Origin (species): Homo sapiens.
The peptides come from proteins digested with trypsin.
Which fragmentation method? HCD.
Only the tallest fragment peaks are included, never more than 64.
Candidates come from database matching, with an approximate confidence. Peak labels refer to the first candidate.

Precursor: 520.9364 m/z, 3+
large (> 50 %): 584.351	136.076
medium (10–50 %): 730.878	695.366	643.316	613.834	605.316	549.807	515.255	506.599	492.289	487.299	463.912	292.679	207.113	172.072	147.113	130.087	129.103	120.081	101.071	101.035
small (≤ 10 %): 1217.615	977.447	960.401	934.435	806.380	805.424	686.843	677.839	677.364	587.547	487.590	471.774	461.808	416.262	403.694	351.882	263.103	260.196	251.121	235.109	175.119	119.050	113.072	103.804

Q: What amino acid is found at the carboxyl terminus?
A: Arginine, i.e. R.

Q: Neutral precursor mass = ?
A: It comes to 1559.787 Da, via (m/z − 1.00728) × 3.

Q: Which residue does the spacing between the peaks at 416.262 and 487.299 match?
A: The gap equals 71.037 and corresponds to alanine (A), which has a residue mass of 71.037.

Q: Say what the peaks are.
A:
- y1, 175.119
- y3, 416.262
- y4, 487.299
- y5, 584.351
- y5 2+, 292.679
- y8 2+, 492.289
- y9 2+, 549.807
- y10 2+, 613.834
- y11 2+, 695.366
- y11 3+, 463.912
- y12 2+, 730.878
- y12 3+, 487.590
- b1, 101.035
- b2, 172.072
- b8, 977.447
- y10-NH3 2+, 605.316
- parent-NH3 3+, 515.255
- internal AY-CO, 207.113
- internal AY, 235.109
- imm(Q), 101.071
- imm(Y), 136.076

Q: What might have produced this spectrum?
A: (carb)-GAYQDRDKPAQIR
Estimated probability: 99%